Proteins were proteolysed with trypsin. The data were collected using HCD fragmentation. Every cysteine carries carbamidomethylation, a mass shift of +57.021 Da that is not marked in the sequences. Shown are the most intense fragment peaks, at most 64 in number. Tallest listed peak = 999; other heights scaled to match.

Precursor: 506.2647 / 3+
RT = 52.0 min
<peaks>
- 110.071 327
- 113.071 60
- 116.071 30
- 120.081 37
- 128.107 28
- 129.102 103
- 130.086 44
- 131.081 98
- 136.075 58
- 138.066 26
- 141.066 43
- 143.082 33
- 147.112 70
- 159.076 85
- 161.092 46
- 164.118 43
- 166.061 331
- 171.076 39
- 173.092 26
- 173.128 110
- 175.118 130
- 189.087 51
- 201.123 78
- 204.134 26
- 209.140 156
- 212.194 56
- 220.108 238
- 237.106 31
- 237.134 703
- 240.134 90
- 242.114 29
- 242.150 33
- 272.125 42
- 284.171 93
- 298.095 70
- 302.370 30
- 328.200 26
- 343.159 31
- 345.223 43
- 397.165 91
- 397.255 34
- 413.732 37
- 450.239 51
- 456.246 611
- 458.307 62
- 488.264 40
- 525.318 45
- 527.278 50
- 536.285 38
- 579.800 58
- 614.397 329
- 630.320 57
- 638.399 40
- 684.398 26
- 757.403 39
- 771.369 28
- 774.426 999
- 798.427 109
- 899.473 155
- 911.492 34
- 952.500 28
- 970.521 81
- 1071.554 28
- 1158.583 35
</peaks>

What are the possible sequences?
- GTVTSTATCIQLHK	0.99

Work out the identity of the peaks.
110.071: H immonium; 899.473: y7; 798.427: y6; 129.102: y1-H2O; 131.081: a2; 284.171: y2; 240.134: b3-H2O; 159.076: b2; 970.521: y8; 147.112: y1; 579.800: y10++; 630.320: y11++; 450.239: y7++; 527.278: y9-H2O++; 525.318: y4; 130.086: y1-NH3; 141.066: b2-H2O; 638.399: y5; 536.285: y9++; 1158.583: y10; 397.255: y3; 1071.554: y9; 952.500: y8-H2O

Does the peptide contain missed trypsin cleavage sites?
Missed sites: 0.

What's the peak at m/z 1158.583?
The ion at m/z 1158.583 is y10, corresponding to the last 10 residues (STATCIQLHK), charge 1+.

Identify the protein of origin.
Disco-interacting protein 2 homolog A (Dip2a, Q8BWT5, Mus musculus), residues 963 to 976 (shared; other genes: 2).

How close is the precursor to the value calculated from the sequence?
By calculation the m/z is 506.2645, which means an error of +0.5 ppm.